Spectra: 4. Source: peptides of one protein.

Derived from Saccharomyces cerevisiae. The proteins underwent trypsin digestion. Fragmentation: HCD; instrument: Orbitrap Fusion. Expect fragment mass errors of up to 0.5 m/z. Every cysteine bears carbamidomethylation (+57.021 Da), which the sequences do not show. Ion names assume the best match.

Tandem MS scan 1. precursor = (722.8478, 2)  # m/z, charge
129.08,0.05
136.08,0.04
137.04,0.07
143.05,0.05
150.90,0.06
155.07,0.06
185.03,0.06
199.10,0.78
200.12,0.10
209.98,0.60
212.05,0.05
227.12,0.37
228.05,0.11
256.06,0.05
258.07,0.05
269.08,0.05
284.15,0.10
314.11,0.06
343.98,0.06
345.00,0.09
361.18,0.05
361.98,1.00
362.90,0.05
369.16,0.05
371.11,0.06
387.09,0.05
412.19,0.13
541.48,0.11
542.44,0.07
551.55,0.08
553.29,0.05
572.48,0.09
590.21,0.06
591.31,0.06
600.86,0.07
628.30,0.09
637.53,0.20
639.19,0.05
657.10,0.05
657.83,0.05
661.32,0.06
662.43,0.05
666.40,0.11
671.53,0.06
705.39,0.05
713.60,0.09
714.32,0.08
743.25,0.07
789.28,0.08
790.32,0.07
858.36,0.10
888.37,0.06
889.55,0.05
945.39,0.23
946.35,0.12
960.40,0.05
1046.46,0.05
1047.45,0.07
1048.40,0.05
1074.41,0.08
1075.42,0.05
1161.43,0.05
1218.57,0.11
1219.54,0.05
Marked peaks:
  155.07 y1+
  412.19 y4+
  628.30 y6+
  743.25 y7+
  858.36 y8+
  945.39 y9+
  1074.41 y10+
  1161.43 y11+
  1218.57 y12+
  666.40 y13++
  227.12 b2+
  284.15 b3+
  371.11 b4+
  137.04 y1-H2O+
  572.48 y11-H2O++
  199.10 a2+
  789.28 a8+
  713.60 precursor-H2O++
  946.35 y9+ isotope
  1075.42 y10+ isotope
  1219.54 y12+ isotope
First choice: LLGSESDDSEGSIK(+8) (0.99)

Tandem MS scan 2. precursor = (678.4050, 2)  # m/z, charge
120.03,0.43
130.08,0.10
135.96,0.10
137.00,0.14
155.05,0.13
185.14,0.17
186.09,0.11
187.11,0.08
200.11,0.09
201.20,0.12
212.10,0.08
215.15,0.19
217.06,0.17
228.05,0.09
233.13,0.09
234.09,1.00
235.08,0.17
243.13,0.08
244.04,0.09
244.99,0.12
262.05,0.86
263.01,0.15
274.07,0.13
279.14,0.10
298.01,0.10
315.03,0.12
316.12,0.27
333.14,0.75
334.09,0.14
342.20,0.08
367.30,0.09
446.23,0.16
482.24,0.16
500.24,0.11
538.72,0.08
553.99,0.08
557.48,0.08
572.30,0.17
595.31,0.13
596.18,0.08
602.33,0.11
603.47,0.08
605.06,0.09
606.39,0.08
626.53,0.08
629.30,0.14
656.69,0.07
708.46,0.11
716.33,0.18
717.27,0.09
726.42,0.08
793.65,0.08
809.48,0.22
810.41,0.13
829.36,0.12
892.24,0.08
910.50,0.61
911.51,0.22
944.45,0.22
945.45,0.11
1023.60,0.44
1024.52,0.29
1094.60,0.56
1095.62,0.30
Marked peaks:
  155.05 y1+
  367.30 y3+
  482.24 y4+
  595.31 y5+
  708.46 y6+
  809.48 y7+
  910.50 y8+
  1023.60 y9+
  1094.60 y10+
  262.05 b2+
  333.14 b3+
  446.23 b4+
  137.00 y1-H2O+
  538.72 y10-H2O++
  244.04 b2-H2O+
  244.99 b2-NH3+
  315.03 b3-H2O+
  316.12 b3-NH3+
  234.09 a2+
  120.03 immonium F
  810.41 y7+ isotope
  911.51 y8+ isotope
  1024.52 y9+ isotope
  1095.62 y10+ isotope
First choice: NFALTTLIDLVK(+8) (0.99)

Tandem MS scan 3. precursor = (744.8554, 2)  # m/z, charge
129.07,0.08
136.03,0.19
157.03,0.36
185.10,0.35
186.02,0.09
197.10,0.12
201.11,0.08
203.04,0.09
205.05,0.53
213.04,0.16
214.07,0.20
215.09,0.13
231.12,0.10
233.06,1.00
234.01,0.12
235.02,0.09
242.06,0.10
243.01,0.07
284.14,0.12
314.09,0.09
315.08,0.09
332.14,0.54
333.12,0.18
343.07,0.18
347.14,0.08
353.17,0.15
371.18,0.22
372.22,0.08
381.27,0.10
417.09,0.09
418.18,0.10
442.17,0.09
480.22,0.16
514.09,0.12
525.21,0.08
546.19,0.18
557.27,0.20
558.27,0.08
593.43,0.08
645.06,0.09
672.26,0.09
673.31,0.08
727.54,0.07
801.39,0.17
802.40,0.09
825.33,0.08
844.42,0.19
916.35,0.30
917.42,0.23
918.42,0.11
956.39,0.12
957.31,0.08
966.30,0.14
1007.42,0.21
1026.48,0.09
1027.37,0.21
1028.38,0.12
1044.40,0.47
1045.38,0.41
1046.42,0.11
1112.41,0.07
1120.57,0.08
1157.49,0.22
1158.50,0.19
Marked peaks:
  185.10 y1+
  284.14 y2+
  371.18 y3+
  557.27 y4+
  672.26 y5+
  801.39 y6+
  916.35 y7+
  1044.40 y8+
  1157.49 y9+
  233.06 b2+
  332.14 b3+
  353.17 y3-H2O+
  1027.37 y8-NH3+
  314.09 b3-H2O+
  205.05 a2+
  372.22 y3+ isotope
  558.27 y4+ isotope
  802.40 y6+ isotope
  1028.38 y8-NH3+ isotope
  1158.50 y9+ isotope
First choice: TMVIQDEDWSVR(+10) (0.99)

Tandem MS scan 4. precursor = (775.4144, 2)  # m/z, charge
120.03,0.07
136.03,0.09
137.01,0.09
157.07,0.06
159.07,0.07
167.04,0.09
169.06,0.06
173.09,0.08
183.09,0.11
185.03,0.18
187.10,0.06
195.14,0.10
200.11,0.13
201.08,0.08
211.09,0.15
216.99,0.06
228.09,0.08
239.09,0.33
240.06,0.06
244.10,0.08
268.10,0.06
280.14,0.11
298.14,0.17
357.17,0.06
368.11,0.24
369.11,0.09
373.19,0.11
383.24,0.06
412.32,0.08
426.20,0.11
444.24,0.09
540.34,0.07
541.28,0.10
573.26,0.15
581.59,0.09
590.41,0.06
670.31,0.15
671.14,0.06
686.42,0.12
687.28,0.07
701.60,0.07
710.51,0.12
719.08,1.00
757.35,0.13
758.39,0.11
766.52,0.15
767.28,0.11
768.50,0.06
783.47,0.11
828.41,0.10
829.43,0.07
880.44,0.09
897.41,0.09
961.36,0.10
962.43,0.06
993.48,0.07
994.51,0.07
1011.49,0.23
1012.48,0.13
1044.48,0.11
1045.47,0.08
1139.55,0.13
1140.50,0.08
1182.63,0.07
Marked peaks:
  185.03 y1+
  412.32 y3+
  541.28 y4+
  670.31 y5+
  783.47 y6+
  897.41 y7+
  1011.49 y8+
  1139.55 y9+
  719.08 y12++
  211.09 b2+
  880.44 b8+
  167.04 y1-H2O+
  993.48 y8-H2O+
  994.51 y8-NH3+
  183.09 a2+
  383.24 a4+
  280.14 b3-H2O+ or y2-H2O+
  298.14 y2+ or b3+
  766.52 precursor-H2O++
  671.14 y5+ isotope
  1012.48 y8+ isotope
  1140.50 y9+ isotope
First choice: IPSLQNNIEENLR(+10) (0.99)

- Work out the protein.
  Proteasome component ECM29 (ECM29, P38737).